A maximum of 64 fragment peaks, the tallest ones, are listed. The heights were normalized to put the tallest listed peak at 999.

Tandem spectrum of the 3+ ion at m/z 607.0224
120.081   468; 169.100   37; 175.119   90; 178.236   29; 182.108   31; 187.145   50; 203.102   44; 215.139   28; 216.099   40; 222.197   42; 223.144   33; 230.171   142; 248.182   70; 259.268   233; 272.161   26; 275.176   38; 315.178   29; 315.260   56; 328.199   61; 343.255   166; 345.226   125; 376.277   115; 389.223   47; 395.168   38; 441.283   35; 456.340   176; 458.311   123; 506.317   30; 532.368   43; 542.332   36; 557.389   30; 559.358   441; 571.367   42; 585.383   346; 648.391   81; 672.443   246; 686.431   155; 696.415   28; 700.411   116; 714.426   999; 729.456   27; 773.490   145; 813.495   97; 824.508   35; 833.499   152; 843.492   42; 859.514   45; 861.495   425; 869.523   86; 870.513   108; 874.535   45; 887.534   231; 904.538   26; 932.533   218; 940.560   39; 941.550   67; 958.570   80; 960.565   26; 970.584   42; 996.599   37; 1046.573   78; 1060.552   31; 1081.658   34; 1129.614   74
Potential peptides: {"(tmt)-IIEEFANTLTLGLR": "almost certain"}
Modifications: a TMT 6/10/11-plex tag on the N-terminus; Chemical formula: C80[13C]4H140N19[15N]O24; Calculated monoisotopic mass: 1818.0454 Da; Mass error: -0.0 ppm; Explained intensity: 79%; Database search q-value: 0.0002; Protein match: ATP synthase subunit a (atpB, P37813); Stretches of unproven order: G12-L13
Fragment ions:
  120.081 immonium F
  175.119 y1
  187.145 TL-28 internal
  215.139 TL internal
  216.099 NT internal
  230.171 whole tag
  272.161 TLG internal
  315.260 a1
  328.199 y3-17
  343.255 b1
  345.226 y3
  441.283 y4-17
  456.340 b2
  458.311 y4
  542.332 y5-17
  557.389 a3
  559.358 y5
  585.383 b3
  672.443 y6
  686.431 a4
  696.415 b4-18
  714.426 b4
  773.490 y7
  833.499 a5
  843.492 b5-18
  861.495 b5
  869.523 y8-18
  870.513 y8-17
  887.534 y8
  904.538 a6
  932.533 b6
  940.560 y9-18
  941.550 y9-17
  958.570 y9
  1046.573 b7
  1129.614 b8-18

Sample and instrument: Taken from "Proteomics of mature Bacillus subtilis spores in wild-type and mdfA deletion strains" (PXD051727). This sample is of Bacillus subtilis PY79 origin. The sample: strain: PY79; material: mature spores; extract: high pH reversed-phase peptide fraction; fraction: 7. The protease used was trypsin. Spectra were acquired on Orbitrap Fusion.